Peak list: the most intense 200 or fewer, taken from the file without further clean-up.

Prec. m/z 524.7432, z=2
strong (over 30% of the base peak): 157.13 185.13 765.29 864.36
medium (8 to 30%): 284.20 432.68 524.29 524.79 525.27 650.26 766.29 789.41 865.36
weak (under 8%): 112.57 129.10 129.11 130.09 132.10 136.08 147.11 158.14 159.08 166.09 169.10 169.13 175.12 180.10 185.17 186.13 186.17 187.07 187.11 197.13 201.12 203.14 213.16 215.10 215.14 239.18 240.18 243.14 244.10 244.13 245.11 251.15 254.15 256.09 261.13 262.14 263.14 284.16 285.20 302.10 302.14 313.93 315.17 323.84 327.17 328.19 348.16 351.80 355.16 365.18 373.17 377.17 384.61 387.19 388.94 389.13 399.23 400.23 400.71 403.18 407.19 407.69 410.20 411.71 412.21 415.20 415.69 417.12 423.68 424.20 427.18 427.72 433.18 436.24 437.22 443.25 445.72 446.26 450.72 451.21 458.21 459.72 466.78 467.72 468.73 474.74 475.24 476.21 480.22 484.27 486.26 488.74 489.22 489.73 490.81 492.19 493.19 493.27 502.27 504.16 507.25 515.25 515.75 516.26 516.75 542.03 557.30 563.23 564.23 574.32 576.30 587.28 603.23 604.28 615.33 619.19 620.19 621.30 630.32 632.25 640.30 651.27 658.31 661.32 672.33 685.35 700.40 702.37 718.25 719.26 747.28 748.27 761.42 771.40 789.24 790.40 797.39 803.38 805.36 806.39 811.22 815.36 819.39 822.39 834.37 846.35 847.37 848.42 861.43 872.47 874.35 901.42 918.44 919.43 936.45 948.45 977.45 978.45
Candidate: ALVDSADDDK, probability 99%
Formula: C42H69N11O20; Error: -0.2 ppm; Share of listed intensity explained: 76%; Backbone bonds with an ion: 9 of 9; Measured neutral mass: 1047.472 Da; Order not fixed by the main ion series: none
Fragment assignments:
mz,ion
129.10,y1-H2O
130.09,y1-NH3
147.11,y1
157.13,a2
158.14,a2 isotope
159.08,int SA
185.13,b2
185.17,int LV-CO
186.13,b2 isotope
186.17,int LV-CO isotope
187.07,int AD
187.11,int VD-CO
213.16,int LV
215.10,int VD
244.13,y2-H2O
245.11,y2-NH3
262.14,y2
263.14,y2 isotope
284.20,b3
285.20,b3 isotope
302.10,int ADD
302.14,int VDS
328.19,int LVD
373.17,int VDSA
377.17,y3
389.13,int DSAD
399.23,b4
400.23,b4 isotope
417.12,int ADDD
423.68,y8-H2O++
432.68,y8++
433.18,y8++ isotope
480.22,y9-H2O++
486.26,b5
489.22,y9++
489.73,y9++ isotope
492.19,y4
557.30,b6
563.23,y5
564.23,y5 isotope
632.25,y6-H2O
650.26,y6
651.27,y6 isotope
672.33,b7
747.28,y7-H2O
765.29,y7
766.29,y7 isotope
846.35,y8-H2O
864.36,y8
865.36,y8 isotope
977.45,y9
978.45,y9 isotope

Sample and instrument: Fragmentation used: HCD. Material: synthetic peptides.